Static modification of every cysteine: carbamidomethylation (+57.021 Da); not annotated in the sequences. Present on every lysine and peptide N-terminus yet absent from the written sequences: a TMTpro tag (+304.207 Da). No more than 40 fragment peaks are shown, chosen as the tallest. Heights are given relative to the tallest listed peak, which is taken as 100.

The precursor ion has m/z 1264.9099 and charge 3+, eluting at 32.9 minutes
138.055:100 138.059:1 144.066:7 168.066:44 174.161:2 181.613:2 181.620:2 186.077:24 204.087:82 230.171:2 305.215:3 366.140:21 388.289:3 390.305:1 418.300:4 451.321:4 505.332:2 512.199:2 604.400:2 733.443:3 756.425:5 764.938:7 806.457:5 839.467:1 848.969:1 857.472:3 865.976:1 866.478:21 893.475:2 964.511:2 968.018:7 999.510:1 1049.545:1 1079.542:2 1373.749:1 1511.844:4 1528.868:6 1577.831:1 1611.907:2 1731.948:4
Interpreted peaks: 138.06 (ox HexNAc fragment); 144.07 (ox HexNAc fragment); 168.07 (ox HexNAc-2H2O); 186.08 (ox HexNAc-H2O); 204.09 (ox HexNAc); 305.22 (intact tag); 366.14 (ox HexHexNAc); 390.31 (a1); 418.30 (b1); 451.32 (y1); 505.33 (b2); 512.20 (ox HexHexNAcFuc); 604.40 (b3); 733.44 (b4); 764.94 (Y0^2); 866.48 (Y1^2); 893.48 (b5); 964.51 (b6); 968.02 (Y2^2); 1528.87 (Y0); 1731.95 (Y1)
Peptide call: LSVECANK with an N-glycan of about 2264 Da, composition not settled, 90%

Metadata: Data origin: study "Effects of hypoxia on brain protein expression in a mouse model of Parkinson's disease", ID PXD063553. Origin (species): Mus musculus. Cleavage enzyme: trypsin. Fragmented using HCD.